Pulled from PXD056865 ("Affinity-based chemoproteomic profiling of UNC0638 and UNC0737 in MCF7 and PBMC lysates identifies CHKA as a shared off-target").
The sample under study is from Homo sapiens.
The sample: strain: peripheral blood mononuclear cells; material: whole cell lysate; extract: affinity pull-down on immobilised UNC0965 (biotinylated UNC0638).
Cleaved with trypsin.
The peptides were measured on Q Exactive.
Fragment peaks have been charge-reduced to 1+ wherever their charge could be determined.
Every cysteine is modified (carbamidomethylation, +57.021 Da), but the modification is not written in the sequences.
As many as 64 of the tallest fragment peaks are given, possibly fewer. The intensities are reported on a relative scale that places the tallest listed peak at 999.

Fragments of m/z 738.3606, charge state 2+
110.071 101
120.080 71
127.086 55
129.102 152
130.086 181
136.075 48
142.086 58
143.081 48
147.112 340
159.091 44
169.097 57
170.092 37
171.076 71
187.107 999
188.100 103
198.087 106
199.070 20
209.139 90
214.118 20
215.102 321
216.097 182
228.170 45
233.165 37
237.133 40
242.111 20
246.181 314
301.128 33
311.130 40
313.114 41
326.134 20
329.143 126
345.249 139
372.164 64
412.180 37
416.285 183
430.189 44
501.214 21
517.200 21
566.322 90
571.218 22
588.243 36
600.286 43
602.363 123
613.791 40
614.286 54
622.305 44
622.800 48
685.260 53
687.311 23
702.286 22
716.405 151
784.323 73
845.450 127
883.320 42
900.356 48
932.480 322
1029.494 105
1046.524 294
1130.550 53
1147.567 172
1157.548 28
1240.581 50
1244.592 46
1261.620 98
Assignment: DVNTNSENWAVVK
Match probability: 99%
Close rivals: n/a
Calculated monoisotopic mass: 1474.7052 Da
Precursor mass error: +1.0 ppm
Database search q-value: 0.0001
From protein: 3'-5' RNA helicase YTHDC2 (YTHDC2, Q9H6S0)
Residues: 960-972
Organism: Homo sapiens
Observed mass: 1474.707 Da
Residues the ladder does not order: D1-V2
Peak annotations: 147.112 [y1+], 246.181 [y2+], 345.249 [y3+], 416.285 [y4+], 602.363 [y5+], 716.405 [y6+], 845.450 [y7+], 932.480 [y8+], 1046.524 [y9+], 1147.567 [y10+], 1261.620 [y11+], 215.102 [b2+], 329.143 [b3+], 430.189 [b4+], 129.102 [y1-H2O+], 130.086 [y1-NH3+], 228.170 [y2-H2O+], 1029.494 [y9-NH3+], 1130.550 [y10-NH3+], 1244.592 [y11-NH3+], 622.305 [y11-H2O++], 622.800 [y11-NH3++], 311.130 [b3-H2O+], 412.180 [b4-H2O+], 187.107 [a2+], 188.100 [internal-NT-CO], 198.087 [internal-NT-H2O], 214.118 [internal-VN], 216.097 [internal-NT], 301.128 [internal-NW], 372.164 [internal-NWA], 517.200 [internal-SENW], 159.091 [imm(W)]